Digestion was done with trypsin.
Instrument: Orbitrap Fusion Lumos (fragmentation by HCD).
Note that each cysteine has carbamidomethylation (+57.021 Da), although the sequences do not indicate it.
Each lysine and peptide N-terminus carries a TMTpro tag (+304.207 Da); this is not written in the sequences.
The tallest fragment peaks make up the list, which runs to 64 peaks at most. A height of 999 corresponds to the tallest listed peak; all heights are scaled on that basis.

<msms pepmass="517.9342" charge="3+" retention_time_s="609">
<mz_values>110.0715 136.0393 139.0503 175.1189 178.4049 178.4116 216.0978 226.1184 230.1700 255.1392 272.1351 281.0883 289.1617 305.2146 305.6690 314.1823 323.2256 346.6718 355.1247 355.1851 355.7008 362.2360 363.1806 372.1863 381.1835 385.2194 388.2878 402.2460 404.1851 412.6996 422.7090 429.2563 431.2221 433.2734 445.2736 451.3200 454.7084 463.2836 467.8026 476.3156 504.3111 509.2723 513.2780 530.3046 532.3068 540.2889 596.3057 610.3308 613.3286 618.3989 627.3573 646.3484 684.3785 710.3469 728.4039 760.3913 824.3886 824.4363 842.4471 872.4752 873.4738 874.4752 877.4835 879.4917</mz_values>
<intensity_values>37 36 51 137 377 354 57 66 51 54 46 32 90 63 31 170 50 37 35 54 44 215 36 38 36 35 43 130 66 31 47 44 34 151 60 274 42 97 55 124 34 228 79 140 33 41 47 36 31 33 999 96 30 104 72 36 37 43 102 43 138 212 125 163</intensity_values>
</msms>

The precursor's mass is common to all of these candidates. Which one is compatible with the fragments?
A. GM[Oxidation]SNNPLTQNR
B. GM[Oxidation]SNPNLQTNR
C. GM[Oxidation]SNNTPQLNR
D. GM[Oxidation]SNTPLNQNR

C - GM[Oxidation]SNNTPQLNR. Number of matched b and y ions: 9 for A, 7 for B, 13 for C and 7 for D.

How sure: very strong
Labelled peaks:
175.1189 → y1
289.1617 → y2
402.2460 → y3
530.3046 → y4
627.3573 → y5
314.1823 → y5^2
728.4039 → y6
842.4471 → y7
362.2360 → b1
509.2723 → b2
596.3057 → b3
710.3469 → b4
824.3886 → b5
272.1351 → y2-NH3
385.2194 → y3-NH3
513.2780 → y4-NH3
610.3308 → y5-NH3
305.6690 → y5-NH3^2
355.7008 → y6-H2O^2
824.4363 → y7-H2O
445.2736 → b2-CH4SO
532.3068 → b3-CH4SO
646.3484 → b4-CH4SO
760.3913 → b5-CH4SO
216.0978 → int. NT
226.1184 → int. PQ
305.2146 → whole tag